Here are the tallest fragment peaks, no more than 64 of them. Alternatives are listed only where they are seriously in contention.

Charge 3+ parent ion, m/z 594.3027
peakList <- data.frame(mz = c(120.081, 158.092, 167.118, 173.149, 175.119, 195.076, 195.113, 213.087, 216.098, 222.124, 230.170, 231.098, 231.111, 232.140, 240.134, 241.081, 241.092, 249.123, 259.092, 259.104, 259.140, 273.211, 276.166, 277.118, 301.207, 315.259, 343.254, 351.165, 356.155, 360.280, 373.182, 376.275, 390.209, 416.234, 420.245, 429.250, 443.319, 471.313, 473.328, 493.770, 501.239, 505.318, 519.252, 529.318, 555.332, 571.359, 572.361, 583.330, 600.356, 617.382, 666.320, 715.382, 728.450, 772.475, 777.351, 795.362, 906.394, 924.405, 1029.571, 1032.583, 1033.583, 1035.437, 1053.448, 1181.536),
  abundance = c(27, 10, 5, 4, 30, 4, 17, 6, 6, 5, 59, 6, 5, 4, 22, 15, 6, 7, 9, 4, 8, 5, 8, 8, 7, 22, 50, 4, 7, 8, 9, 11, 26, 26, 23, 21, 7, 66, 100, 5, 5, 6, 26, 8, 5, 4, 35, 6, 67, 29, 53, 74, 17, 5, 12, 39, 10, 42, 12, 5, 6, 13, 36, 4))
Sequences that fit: {"IQEK(+229.16)EEEFENTR": "99%"}
Chemical formula: C73[13C]4H122N19[15N]O28
Error: +1.2 ppm
Residues the ladder does not order: I1-K4
What each peak is:
120.081 → Imm-F
158.092 → y1-NH3
175.119 → y1
230.170 → intact tag
259.140 → y2-NH3
276.166 → y2
373.182 → y3-NH3
390.209 → y3
420.245 → b5-H2O++
429.250 → b5++
493.770 → b6++
501.239 → y4-H2O
519.252 → y4
666.320 → y5
728.450 → b4
777.351 → y6-H2O
795.362 → y6
906.394 → y7-H2O
924.405 → y7
1035.437 → y8-H2O
1053.448 → y8

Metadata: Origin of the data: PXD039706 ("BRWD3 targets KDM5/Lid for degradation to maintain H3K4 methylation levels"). The sample comes from Drosophila melanogaster. Conditions of this sample: material: embryos; time: 18-24 h after egg laying; extract: anti-HA immunoprecipitation; mixed conditions: BRWD3-HA IP and Oregon-R control IP, 3 replicates each. The digest was prepared with trypsin. The instrument was Orbitrap Fusion, and the fragmentation method was HCD.